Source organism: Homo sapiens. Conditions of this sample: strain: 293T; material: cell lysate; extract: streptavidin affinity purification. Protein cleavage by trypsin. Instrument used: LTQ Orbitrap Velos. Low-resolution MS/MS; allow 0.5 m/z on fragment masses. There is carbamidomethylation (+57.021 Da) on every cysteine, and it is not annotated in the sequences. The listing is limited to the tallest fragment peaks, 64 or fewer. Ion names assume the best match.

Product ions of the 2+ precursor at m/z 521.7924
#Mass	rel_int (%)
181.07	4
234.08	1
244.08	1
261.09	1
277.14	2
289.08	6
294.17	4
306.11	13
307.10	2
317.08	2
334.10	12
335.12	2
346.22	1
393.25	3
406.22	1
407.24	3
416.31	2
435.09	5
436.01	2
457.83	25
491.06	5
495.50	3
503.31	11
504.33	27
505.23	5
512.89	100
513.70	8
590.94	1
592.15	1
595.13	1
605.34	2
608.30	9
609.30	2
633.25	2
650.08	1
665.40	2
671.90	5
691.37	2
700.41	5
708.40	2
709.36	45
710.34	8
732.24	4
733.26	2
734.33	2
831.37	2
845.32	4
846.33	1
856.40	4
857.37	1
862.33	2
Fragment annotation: {"181.07": "y1 +R(+6)", "294.17": "y2 +I", "393.25": "y3 +V", "608.30": "y5 +SQ", "709.36": "y6 +T", "856.40": "y7 +F", "334.10": "b2 +WF", "435.09": "b3 +T", "862.33": "b7", "503.31": "y4-18", "691.37": "y6-18", "317.08": "b2-17", "732.24": "b6-17", "845.32": "b7-17", "306.11": "a2", "407.24": "a3", "512.89": "precursor-18^2+", "436.01": "b3 isotope", "609.30": "y5 isotope", "710.34": "y6 isotope", "733.26": "b6-17 isotope", "846.33": "b7-17 isotope", "857.37": "y7 isotope"}
Peptide: WFTSQVIR(+6) (confidence 99%)
Modified residues: a heavy SILAC label on R8 | Theoretical neutral mass: 1041.5703 Da | Precursor error: -0.0 ppm | Explained intensity: 67% | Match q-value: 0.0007 | Species: Homo sapiens | Stretches of unproven order: S4-Q5